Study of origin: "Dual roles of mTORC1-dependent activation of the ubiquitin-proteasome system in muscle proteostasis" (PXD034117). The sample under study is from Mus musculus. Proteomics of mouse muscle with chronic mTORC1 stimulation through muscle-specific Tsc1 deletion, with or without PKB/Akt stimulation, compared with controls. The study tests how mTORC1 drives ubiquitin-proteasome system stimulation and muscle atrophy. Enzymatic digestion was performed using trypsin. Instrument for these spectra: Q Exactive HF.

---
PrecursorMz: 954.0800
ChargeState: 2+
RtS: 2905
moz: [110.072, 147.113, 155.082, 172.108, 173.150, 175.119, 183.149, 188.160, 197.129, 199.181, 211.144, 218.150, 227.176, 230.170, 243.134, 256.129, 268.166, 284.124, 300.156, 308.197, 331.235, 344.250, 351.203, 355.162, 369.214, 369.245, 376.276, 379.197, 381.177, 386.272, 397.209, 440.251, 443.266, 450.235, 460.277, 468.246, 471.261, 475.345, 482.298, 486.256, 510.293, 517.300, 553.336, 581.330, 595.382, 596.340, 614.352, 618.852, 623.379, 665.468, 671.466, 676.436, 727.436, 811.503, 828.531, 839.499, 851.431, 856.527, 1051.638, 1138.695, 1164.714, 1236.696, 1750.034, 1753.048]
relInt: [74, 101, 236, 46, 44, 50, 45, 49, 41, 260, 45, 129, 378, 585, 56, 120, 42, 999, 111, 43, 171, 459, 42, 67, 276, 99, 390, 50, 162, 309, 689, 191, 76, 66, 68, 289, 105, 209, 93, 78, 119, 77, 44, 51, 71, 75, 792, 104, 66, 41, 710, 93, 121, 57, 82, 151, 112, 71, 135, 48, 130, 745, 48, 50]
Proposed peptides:
- (+229.16)-RPPLYPPADPVVK(+229.16) - 90%
Modifications: a TMT 6/10/11-plex tag on the N-terminus and a TMT 6/10/11-plex tag on K13; Molecular formula: C85[13C]8H149N19[15N]2O21; Share of listed intensity explained: 43%; Protein match: Obscurin (Obscn, A2AAJ9); Organism: Mus musculus; Precursor neutral mass: 1906.145 Da; Order not shown by the fragments: P2-Y5, P6-D9, P10-V11
Annotated peaks: 284.124 PAD internal, 1236.696 b9, 671.466 y4, 230.170 cleaved tag, 376.276 y1, 386.272 b1, 475.345 y2, 381.177 PPAD internal, 839.499 b5-NH3, 1051.638 y8, 471.261 PPLY internal, 618.852 b9^2, 676.436 b4-NH3, 828.531 a5, 856.527 b5, 308.197 PPL internal